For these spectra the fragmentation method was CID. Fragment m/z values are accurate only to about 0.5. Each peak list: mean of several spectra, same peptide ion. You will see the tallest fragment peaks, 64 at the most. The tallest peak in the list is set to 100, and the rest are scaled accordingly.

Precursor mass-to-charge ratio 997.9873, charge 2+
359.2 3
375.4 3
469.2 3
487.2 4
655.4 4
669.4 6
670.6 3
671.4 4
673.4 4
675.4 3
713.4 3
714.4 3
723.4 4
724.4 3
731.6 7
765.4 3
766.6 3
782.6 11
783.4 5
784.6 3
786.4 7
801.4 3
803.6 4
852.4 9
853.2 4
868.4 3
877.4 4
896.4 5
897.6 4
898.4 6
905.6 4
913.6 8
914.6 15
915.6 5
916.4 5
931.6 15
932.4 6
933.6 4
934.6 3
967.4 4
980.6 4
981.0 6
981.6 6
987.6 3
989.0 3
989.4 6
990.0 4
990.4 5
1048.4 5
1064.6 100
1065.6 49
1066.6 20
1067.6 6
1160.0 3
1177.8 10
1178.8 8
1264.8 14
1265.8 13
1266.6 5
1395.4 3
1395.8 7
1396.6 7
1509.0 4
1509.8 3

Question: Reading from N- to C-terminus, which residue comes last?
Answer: Arginine [R].

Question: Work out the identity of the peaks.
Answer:
375.4	y3 +SLR
723.4	y6 +NYA
852.4	y7 +E
1064.6	y9 +PD
1177.8	y10 +L
1264.8	y11 +S
1395.8	y12 +M
1509.0	y13 +L
731.6	b6
931.6	b8 +SL
469.2	b4-H2O
713.4	b6-H2O
801.4	b7-NH3
913.6	b8-H2O
914.6	b8-NH3
915.6	b8-NH3 13C
932.4	b8 13C
1065.6	y9 13C
1178.8	y10 13C
1265.8	y11 13C
1509.8	y13 13C

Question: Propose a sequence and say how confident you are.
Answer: IQNMLMSLPDENYASLR
Confidence in the match: 99%
Close rivals: -

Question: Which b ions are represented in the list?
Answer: b6 and b8.

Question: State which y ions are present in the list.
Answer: y3, y6, y7, y9, y10, y11, y12 and y13.

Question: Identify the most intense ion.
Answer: Peak m/z 1064.6 -> y9: the last 9 residues (PDENYASLR), charge 1+.

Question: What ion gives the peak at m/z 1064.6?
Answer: The signal at m/z 1064.6 is annotated y9: the last 9 residues (PDENYASLR), charge 1+.